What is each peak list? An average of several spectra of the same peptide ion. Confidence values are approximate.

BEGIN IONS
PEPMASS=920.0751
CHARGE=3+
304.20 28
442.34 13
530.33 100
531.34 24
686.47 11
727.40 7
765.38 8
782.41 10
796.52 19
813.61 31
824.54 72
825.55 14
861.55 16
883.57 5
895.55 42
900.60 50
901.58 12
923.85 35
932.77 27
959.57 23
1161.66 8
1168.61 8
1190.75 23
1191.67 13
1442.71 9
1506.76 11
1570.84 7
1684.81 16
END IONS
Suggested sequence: AGSYSDSNIQMVDDNSDVTTKPEER
Certainty: 90%
Alternative assignments: none close
Calculated monoisotopic mass: 2757.2035 Da
Matched intensity: 56%
Bonds covered: 8 of 24
Stretches of unproven order: A1-Y4, S5-N8, Q10-N15, V18-K21, P22-E23, E24-R25
Peak annotations: 304.20 y2 | 530.33 y4 | 531.34 y4 13C | 765.38 b8-NH3 | 782.41 b8 | 895.55 b9 | 900.60 b17²⁺ | 932.77 y16²⁺ | 959.57 y8 | 1161.66 y10 | 1190.75 y21²⁺ | 1684.81 b16

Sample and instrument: The specimen is from Zea mays. The fragments were produced by HCD. Fragment m/z values are accurate only to about 0.5.